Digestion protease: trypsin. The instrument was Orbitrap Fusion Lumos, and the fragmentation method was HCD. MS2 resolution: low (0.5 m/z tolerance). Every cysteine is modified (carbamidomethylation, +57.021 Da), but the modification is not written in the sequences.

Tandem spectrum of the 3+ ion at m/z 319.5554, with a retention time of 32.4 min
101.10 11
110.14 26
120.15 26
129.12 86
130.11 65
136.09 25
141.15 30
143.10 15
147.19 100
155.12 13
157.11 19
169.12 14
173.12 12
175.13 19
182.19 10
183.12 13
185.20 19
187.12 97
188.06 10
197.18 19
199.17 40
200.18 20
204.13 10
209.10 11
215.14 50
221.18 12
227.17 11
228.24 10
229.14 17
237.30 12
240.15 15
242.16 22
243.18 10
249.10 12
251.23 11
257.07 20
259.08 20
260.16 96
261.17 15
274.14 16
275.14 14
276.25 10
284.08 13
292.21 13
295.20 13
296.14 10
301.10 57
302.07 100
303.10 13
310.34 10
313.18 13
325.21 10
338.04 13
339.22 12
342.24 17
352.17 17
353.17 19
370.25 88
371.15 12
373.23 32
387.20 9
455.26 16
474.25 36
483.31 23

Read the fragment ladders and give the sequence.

A neutral mass of 955.644 Da follows from the precursor at m/z 319.5554 with charge 3+.

Stepping through the y ions from the C-terminus, beginning from water plus a proton (19.018):
y1 147.19: +128.17 = K/Q
y2 260.16: +112.97 = L/I
y3 373.23: +113.07 = L/I
y4 474.25: +101.02 = T
End of the y ladder to MH+: 482.40 = a gap, left open

The b series is read from the N-terminus and starts from a proton (1.007):
b? 313.18: +312.17 = a gap consistent with R + R
b? 370.25: +57.07 = G
b? 483.31: +113.06 = L/I

Partial sequence: [312.17 Da]GLTLL(K/Q). L = Leu or Ile.

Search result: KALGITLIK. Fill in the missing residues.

Gap 312.17 -> KAL (312.216)
Its calculated mass is 955.643 Da, and the precursor gives 955.644.

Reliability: 99%
Peak assignments: [(147.19, "y1"), (187.12, "y3²⁺"), (260.16, "y2"), (370.25, "b4"), (129.12, "y1-H2O"), (474.25, "y4"), (373.23, "y3"), (483.31, "b5"), (242.16, "b5²⁺ or y2-H2O"), (313.18, "b3"), (183.12, "b2-NH3"), (295.20, "b3-H2O"), (371.15, "b4 iso1")]